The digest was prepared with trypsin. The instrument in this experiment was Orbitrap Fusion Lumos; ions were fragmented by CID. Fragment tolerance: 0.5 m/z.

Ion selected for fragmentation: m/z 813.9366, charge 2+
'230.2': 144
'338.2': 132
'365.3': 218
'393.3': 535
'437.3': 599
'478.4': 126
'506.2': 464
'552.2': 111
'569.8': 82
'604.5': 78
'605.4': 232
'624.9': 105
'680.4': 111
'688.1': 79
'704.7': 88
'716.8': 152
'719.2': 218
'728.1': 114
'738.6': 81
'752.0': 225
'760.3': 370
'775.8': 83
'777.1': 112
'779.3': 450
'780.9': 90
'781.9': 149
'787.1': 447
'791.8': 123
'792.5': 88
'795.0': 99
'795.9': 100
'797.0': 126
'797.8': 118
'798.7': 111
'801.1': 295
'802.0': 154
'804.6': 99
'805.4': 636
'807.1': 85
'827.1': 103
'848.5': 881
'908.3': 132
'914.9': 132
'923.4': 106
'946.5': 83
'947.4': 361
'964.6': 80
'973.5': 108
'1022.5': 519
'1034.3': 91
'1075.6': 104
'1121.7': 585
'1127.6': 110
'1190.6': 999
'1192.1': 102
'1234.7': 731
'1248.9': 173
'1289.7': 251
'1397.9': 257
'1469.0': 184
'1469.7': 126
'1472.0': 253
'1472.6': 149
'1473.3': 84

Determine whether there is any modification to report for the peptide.
Yes, the peptide is modified: a TMT 6/10/11-plex tag on the N-terminus.

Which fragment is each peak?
{"y2+": 338.2, "y3+": 437.3, "y4+": 552.2, "y5+": 680.4, "y6+": 779.3, "y7+": 908.3, "y8+": 1022.5, "y9+": 1121.7, "y10+": 1234.7, "b1+": 393.3, "b2+": 506.2, "b3+": 605.4, "b4+": 719.2, "b5+": 848.5, "b6+": 947.4, "b7+": 1075.6, "b8+": 1190.6, "b9+": 1289.7, "a1+": 365.3, "a2+": 478.4, "parent-H2O++": 805.4}

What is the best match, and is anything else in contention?
(tmt)-YIVNEVQDVYR
Conf.: 0.99
Competing matches: none

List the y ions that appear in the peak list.
y2, y3, y4, y5, y6, y7, y8, y9 and y10.